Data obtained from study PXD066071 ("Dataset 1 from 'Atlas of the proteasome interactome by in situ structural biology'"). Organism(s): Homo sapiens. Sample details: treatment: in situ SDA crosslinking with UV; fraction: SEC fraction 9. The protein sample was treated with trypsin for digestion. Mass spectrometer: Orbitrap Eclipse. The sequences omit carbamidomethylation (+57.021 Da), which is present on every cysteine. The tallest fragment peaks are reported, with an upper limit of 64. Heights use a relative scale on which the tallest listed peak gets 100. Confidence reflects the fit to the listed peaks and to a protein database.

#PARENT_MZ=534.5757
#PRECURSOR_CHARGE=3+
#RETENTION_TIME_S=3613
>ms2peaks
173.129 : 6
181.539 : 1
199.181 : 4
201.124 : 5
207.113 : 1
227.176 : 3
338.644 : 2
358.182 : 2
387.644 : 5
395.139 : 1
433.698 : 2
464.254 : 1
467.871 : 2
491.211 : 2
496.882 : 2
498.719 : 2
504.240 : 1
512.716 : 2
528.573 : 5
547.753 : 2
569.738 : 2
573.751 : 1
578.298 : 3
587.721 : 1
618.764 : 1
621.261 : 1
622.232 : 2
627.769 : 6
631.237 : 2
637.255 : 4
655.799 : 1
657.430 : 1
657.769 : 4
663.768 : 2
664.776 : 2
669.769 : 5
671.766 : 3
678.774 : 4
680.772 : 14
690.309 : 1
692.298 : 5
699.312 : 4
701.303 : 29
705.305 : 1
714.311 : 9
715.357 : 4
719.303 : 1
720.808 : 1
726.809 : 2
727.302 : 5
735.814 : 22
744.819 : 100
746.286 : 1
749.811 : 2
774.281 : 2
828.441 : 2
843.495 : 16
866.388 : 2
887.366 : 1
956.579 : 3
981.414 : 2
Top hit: ISFCLDIHNMSVK, carrying a calcium ion in place of two protons (+37.947 Da) at an undetermined site
Posterior probability: 0.90
Protein match: 26S proteasome non-ATPase regulatory subunit 3 (PSMD3, O43242); Protein's organism: Homo sapiens; Measured neutral mass: 1600.705 Da
Identified fragments: {"744.819": "y12(2+)", "701.303": "y11(2+)", "735.814": "y12-18(2+)", "173.129": "a2", "627.769": "y10(2+)", "692.298": "y11-18(2+)", "528.573": "p-18(3+)", "669.769": "b11-18(2+)", "201.124": "b2", "678.774": "b11(2+)", "715.357": "y6", "578.298": "y5", "774.281": "b6", "569.738": "b9(2+)", "467.871": "y11(3+)", "547.753": "y9(2+)", "358.182": "y6(2+)", "496.882": "y12(3+)", "512.716": "b8(2+)", "491.211": "y8(2+)", "981.414": "y8", "828.441": "y7", "887.366": "b7", "618.764": "y10-18(2+)", "719.303": "b12-18(2+)", "395.139": "internal SFC", "746.286": "a6", "464.254": "y4"}